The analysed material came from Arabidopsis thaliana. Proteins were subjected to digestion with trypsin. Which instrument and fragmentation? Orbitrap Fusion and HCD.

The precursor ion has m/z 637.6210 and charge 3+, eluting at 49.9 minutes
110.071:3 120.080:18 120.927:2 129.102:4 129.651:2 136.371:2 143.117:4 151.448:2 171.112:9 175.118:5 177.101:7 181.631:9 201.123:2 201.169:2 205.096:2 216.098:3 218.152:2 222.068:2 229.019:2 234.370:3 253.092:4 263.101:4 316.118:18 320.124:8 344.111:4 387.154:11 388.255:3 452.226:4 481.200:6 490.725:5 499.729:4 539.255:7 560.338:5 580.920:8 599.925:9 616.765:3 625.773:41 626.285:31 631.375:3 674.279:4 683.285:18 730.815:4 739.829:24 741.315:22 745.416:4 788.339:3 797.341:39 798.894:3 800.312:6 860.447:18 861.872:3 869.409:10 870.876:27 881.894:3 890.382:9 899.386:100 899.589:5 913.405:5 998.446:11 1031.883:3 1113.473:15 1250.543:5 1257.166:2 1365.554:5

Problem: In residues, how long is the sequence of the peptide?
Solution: Peptide length = 16 residues.

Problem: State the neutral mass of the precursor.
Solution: A neutral mass of 1909.841 Da follows from (m/z − 1.00728) × 3.

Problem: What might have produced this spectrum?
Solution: IGFDLDHDEKDSSYNR
Certainty: very strong, 99%
Could also be: -

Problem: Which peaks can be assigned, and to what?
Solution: y1 = 175.118 | y3 = 452.226 | y4 = 539.255 | y5 = 626.285 | y6 = 741.315 | y7 = 869.409 | y8 = 998.446 | y8^2+ = 499.729 | y9 = 1113.473 | y10 = 1250.543 | y10^2+ = 625.773 | y11 = 1365.554 | y11^2+ = 683.285 | y12^2+ = 739.829 | y13^2+ = 797.341 | y14^2+ = 870.876 | y14^3+ = 580.920 | y15^2+ = 899.386 | y15^3+ = 599.925 | b2 = 171.112 | b8 = 913.405 | y8-H2O^2+ = 490.725 | y10-H2O^2+ = 616.765 | y11-H2O^2+ = 674.279 | y12-H2O^2+ = 730.815 | y13-H2O^2+ = 788.339 | y14-H2O^2+ = 861.872 | y15-H2O^2+ = 890.382 | a2 = 143.117 | internal GF-CO = 177.101 | internal GF = 205.096 | internal DH = 253.092 | internal FD = 263.101 | internal GFD = 320.124 | internal DLDH = 481.200 | Imm-H = 110.071 | Imm-F = 120.080